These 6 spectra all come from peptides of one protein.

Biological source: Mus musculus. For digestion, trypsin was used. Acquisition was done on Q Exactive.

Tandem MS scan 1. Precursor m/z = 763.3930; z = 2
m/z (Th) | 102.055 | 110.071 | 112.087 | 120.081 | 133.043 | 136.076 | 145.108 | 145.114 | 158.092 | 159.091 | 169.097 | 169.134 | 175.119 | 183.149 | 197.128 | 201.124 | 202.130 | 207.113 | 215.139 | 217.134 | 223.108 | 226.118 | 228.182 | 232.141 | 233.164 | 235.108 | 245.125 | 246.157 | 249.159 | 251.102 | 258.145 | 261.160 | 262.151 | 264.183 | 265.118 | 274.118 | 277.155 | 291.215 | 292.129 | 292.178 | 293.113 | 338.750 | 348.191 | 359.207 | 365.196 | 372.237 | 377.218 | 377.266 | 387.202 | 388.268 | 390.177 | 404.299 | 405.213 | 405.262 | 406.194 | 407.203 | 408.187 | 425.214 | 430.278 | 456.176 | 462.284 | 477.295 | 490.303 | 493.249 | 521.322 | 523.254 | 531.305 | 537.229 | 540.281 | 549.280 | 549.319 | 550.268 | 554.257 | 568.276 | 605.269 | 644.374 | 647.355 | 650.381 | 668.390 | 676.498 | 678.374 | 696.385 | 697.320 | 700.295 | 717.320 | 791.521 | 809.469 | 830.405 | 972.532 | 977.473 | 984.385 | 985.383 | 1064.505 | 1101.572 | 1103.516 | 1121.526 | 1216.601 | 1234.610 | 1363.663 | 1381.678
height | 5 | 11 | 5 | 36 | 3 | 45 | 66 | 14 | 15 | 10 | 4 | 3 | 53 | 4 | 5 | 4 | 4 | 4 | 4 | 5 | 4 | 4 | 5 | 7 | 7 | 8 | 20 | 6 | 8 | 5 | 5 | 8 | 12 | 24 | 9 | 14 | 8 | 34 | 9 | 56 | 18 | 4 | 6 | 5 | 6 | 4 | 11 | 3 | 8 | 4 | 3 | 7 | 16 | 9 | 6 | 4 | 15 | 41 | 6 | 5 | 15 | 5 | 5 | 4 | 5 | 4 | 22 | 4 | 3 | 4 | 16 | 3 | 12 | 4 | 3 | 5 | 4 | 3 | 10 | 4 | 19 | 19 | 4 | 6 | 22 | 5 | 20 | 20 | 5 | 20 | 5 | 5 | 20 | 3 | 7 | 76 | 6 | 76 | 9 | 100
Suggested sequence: (+144.10)-FLGSFLYEYSR, probability 0.99
Peak identities: {"102.055": "E immonium", "112.087": "R-NH3 immonium", "120.081": "F immonium", "136.076": "Y immonium", "145.108": "whole tag", "158.092": "y1-NH3", "175.119": "y1", "207.113": "int. SF-CO", "223.108": "int. YS-CO", "233.164": "int. FL-CO", "235.108": "int. SF", "245.125": "y2-NH3", "249.159": "int. LY-CO", "251.102": "int. YS", "258.145": "int. LGS", "261.160": "int. FL", "262.151": "y2", "264.183": "a1", "265.118": "int. YE-CO", "274.118": "int. GSF-H2O", "277.155": "int. LY", "292.129": "int. GSF", "292.178": "b1", "293.113": "int. YE", "348.191": "int. SFL", "377.266": "a2", "405.213": "int. LGSF", "405.262": "b2", "406.194": "int. LYE", "407.203": "y3-H2O", "408.187": "y3-NH3", "425.214": "y3", "456.176": "int. YEY", "462.284": "b3", "521.322": "a4", "531.305": "b4-H2O", "537.229": "y4-NH3", "549.319": "b4", "554.257": "y4", "668.390": "a5", "678.374": "b5-H2O", "696.385": "b5", "700.295": "y5-NH3", "717.320": "y5", "809.469": "b6", "830.405": "y6", "972.532": "b7", "977.473": "y7", "1064.505": "y8", "1101.572": "b8", "1103.516": "y9-H2O", "1121.526": "y9", "1216.601": "y10-H2O", "1234.610": "y10"}

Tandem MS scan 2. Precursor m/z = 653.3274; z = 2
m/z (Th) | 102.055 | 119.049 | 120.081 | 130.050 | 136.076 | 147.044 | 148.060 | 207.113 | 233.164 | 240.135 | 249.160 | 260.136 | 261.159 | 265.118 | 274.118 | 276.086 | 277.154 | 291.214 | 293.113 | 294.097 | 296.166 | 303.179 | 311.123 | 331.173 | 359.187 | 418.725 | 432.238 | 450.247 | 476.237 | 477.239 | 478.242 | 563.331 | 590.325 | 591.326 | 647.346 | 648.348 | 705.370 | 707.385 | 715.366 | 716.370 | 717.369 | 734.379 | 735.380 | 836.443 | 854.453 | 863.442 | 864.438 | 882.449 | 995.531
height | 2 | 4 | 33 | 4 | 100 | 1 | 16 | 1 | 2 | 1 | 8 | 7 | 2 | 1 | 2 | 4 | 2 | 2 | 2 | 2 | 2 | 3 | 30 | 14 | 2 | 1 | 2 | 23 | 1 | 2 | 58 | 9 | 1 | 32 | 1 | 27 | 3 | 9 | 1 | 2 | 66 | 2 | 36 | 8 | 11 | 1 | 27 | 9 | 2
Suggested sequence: (+144.10)-DAFLGSFLYE, probability 0.99
Peak identities: {"102.055": "E immonium", "120.081": "F immonium", "130.050": "y1-H2O", "136.076": "Y immonium", "148.060": "y1", "233.164": "int. FL-CO", "249.160": "int. LY-CO", "260.136": "b1", "261.159": "int. FL", "277.154": "int. LY", "293.113": "y2-H2O", "303.179": "a2", "311.123": "y2", "331.173": "b2", "450.247": "a3", "478.242": "b3", "563.331": "a4", "591.326": "b4", "648.348": "b5", "707.385": "a6", "717.369": "b6-H2O", "735.380": "b6", "854.453": "a7", "864.438": "b7-H2O", "882.449": "b7", "995.531": "b8"}

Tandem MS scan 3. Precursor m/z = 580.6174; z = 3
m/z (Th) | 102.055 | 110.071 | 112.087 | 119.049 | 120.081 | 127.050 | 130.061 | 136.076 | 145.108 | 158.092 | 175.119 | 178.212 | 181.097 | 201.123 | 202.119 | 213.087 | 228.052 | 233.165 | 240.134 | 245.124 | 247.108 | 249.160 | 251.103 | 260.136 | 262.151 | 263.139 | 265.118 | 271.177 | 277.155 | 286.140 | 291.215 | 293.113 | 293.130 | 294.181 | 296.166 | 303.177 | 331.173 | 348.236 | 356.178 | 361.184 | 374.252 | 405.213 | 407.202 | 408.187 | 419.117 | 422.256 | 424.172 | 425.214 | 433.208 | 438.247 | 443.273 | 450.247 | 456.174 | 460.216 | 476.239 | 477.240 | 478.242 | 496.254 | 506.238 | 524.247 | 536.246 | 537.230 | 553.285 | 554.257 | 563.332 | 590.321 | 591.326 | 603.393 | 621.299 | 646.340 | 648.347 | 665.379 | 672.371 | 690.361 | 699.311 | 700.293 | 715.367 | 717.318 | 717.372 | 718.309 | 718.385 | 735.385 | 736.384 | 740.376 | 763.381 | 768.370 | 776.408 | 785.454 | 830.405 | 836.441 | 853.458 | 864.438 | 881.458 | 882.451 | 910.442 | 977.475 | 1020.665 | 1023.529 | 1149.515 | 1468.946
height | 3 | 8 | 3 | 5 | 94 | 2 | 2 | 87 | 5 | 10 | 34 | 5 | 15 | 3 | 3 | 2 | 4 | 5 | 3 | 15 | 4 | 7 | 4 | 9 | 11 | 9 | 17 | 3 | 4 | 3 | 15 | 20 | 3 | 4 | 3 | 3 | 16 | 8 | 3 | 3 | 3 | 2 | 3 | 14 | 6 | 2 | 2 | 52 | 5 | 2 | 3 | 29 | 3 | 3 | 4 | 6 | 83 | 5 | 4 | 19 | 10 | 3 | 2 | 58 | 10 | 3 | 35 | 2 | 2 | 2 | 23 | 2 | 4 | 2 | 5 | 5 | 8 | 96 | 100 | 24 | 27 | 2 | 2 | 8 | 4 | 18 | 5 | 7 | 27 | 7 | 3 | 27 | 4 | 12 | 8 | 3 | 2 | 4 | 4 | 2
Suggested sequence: (+144.10)-DAFLGS(+27.99)FLYEYSR, probability 0.85
Peak identities: {"102.055": "E immonium", "112.087": "R-NH3 immonium", "120.081": "F immonium", "136.076": "Y immonium", "145.108": "whole tag", "158.092": "y1-NH3", "175.119": "y1", "245.124": "y2-NH3", "249.160": "int. LY-CO", "251.103": "int. YS", "260.136": "b1", "262.151": "y2", "265.118": "int. YE-CO", "277.155": "int. LY", "286.140": "int. LGS(+27.99)", "293.113": "int. YE", "303.177": "a2", "331.173": "b2", "407.202": "y3-H2O", "408.187": "y3-NH3", "425.214": "y3", "433.208": "int. FLGS(+27.99)", "450.247": "a3", "456.174": "int. YEY", "478.242": "b3", "536.246": "y4-H2O", "537.230": "y4-NH3", "554.257": "y4", "563.332": "a4", "591.326": "b4", "648.347": "b5", "699.311": "y5-H2O", "700.293": "y5-NH3", "717.318": "y5", "763.381": "b6", "830.405": "y6", "882.451": "a7", "910.442": "b7", "977.475": "y7", "1023.529": "b8", "1149.515": "y9"}

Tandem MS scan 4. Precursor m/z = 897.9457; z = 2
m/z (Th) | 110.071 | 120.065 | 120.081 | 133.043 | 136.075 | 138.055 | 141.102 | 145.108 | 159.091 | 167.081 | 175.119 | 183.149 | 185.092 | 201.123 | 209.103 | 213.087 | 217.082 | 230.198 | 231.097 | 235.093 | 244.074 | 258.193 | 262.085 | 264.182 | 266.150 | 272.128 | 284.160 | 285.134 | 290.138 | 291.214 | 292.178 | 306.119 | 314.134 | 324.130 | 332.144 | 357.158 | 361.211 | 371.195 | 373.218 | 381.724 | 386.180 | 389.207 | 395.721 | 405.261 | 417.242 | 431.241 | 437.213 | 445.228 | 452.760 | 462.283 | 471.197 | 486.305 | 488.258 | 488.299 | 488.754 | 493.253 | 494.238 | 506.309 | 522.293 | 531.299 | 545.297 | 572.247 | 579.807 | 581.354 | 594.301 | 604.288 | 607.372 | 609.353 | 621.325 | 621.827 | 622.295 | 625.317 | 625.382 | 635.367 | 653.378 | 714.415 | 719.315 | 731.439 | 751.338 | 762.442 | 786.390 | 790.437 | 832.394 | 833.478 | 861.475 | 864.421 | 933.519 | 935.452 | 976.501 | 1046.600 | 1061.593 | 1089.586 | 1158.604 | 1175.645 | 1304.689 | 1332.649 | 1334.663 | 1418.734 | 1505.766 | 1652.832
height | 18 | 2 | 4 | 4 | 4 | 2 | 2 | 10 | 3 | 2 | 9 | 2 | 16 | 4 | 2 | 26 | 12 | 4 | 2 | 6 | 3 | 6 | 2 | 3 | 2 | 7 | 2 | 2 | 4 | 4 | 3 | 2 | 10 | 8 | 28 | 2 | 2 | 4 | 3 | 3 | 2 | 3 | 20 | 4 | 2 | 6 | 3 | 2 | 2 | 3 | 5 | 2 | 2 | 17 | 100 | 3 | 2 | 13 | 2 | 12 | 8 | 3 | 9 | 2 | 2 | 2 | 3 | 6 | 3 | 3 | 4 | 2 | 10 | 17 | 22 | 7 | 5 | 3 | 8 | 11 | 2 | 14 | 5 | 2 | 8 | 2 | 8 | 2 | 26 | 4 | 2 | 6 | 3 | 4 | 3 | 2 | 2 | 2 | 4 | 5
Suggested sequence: (+144.10)-LFTFHADIC(+57.02)TLPDT, probability 0.99
Peak identities: {"110.071": "H immonium", "120.065": "y1", "120.081": "F immonium", "133.043": "C(cam) immonium", "145.108": "whole tag", "185.092": "int. PD-CO", "209.103": "int. HA", "213.087": "int. PD", "217.082": "y2-H2O", "230.198": "a1", "235.093": "y2", "244.074": "int. C(+57.02)T-H2O", "258.193": "b1", "262.085": "int. C(+57.02)T", "285.134": "int. FH", "314.134": "y3-H2O", "324.130": "int. HAD", "332.144": "y3", "386.180": "int. TFH", "405.261": "b2", "437.213": "int. HADI", "445.228": "y4", "471.197": "int. FHAD", "488.299": "b3-H2O", "488.754": "b7 2+", "506.309": "b3", "545.297": "b8 2+", "625.317": "b9 2+", "625.382": "a4", "635.367": "b4-H2O", "653.378": "b4", "762.442": "a5", "790.437": "b5", "833.478": "a6", "861.475": "b6", "976.501": "b7", "1061.593": "a8", "1089.586": "b8", "1332.649": "b10-H2O"}

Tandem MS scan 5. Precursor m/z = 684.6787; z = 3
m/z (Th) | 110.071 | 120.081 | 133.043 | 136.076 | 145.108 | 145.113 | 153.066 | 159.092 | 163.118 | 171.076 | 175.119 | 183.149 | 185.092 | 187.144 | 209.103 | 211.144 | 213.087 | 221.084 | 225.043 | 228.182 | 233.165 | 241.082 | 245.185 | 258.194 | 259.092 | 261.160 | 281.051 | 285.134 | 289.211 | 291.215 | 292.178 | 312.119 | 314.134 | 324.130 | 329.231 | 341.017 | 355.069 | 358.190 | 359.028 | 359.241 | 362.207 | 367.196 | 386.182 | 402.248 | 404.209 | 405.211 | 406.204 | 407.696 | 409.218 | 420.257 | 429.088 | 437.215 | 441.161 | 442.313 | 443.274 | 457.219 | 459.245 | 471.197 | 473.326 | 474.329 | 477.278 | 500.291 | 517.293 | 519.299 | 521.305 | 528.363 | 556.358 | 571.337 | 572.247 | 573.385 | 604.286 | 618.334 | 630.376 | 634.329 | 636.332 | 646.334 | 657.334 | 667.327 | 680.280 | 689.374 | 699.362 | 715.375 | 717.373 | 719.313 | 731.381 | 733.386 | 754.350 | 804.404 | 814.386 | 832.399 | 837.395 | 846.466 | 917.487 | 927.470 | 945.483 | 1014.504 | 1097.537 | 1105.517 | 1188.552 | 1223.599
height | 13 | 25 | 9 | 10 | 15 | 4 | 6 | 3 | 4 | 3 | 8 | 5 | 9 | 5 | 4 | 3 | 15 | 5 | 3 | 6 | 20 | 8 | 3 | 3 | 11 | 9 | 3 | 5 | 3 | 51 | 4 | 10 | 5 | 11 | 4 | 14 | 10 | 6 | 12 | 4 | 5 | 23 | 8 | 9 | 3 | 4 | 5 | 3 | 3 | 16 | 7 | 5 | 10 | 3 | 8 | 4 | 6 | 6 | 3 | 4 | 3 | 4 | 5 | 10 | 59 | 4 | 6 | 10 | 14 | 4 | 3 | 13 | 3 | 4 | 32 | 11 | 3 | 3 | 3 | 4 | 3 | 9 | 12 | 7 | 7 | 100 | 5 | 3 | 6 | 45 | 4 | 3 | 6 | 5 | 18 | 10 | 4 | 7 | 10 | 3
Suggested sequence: LFTFHADIC(+57.02)TLPDTEK(+144.10), probability 0.99
Peak identities: {"110.071": "H immonium", "120.081": "F immonium", "133.043": "C(cam) immonium", "145.108": "whole tag", "183.149": "int. LP-CO", "185.092": "int. PD-CO", "209.103": "int. HA", "211.144": "int. LP", "213.087": "int. PD", "233.165": "a2", "261.160": "b2", "285.134": "int. FH", "291.215": "y1", "314.134": "int. PDT", "324.130": "int. HAD", "358.190": "y5-H2O 2+", "362.207": "b3", "367.196": "y5 2+", "386.182": "int. TFH", "402.248": "y2-H2O", "407.696": "b7-H2O 2+", "420.257": "y2", "437.215": "int. HADI", "457.219": "int. TFHA", "471.197": "int. FHAD", "521.305": "y3", "636.332": "y4", "646.334": "b5", "689.374": "a6", "699.362": "b6-H2O", "715.375": "y5-H2O", "717.373": "b6", "733.386": "y5", "804.404": "a7", "814.386": "b7-H2O", "832.399": "b7", "837.395": "y13-NH3 2+", "846.466": "y6", "917.487": "a8", "927.470": "b8-H2O", "945.483": "b8", "1105.517": "b9", "1188.552": "b10-H2O"}

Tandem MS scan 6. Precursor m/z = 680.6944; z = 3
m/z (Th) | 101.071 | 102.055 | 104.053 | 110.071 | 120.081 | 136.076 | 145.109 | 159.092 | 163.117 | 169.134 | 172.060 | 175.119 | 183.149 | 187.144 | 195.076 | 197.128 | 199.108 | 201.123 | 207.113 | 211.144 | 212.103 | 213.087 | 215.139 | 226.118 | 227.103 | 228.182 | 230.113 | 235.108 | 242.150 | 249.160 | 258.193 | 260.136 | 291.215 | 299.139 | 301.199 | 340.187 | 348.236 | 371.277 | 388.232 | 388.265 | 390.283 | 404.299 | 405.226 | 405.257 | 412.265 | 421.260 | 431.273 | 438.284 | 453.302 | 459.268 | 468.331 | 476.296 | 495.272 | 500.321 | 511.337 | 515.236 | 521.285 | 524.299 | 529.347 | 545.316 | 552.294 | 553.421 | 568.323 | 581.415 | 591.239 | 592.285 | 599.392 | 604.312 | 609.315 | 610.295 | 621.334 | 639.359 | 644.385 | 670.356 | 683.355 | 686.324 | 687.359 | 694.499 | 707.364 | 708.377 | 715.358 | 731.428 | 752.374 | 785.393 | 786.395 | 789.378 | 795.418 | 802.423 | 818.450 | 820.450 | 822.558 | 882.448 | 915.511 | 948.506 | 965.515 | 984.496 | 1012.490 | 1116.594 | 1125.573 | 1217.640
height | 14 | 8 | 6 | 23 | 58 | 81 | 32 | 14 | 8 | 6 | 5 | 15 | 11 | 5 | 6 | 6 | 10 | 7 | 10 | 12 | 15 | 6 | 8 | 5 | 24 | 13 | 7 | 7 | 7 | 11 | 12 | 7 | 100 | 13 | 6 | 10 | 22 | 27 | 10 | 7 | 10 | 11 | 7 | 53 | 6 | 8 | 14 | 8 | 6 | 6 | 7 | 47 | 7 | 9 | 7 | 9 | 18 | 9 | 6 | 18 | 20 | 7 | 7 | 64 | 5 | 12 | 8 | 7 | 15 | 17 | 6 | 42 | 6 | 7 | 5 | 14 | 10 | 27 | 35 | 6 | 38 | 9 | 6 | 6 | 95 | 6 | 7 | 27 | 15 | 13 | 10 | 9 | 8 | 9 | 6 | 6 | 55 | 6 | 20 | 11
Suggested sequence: (+144.10)-PYFYAPELLYYANK(+144.10), probability 0.99
Peak identities: {"102.055": "E immonium", "120.081": "F immonium", "136.076": "Y immonium", "145.109": "whole tag", "199.108": "int. PE-CO", "207.113": "int. YA-CO", "227.103": "int. PE", "235.108": "int. YA", "291.215": "y1", "340.187": "int. PEL", "388.232": "y2-NH3", "405.226": "b2", "405.257": "y2", "459.268": "y3-NH3", "476.296": "y3", "524.299": "a3", "552.294": "b3", "639.359": "y4", "687.359": "a4", "715.358": "b4", "785.393": "y5-NH3", "786.395": "b5", "802.423": "y5", "915.511": "y6", "984.496": "a7", "1012.490": "b7", "1125.573": "b8"}

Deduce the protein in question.
Albumin (ALB, P02769, Bos taurus).

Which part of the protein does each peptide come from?
PYFYAPELLYYANK (170-183), DAFLGSFLYE (347-356), DAFLGSFLYEYSR (347-359), FLGSFLYEYSR (349-359), LFTFHADICTLPDT (529-542), LFTFHADICTLPDTEK (529-544).

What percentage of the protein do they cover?
The peptides cover 43 of the 607 residues, i.e. 7%.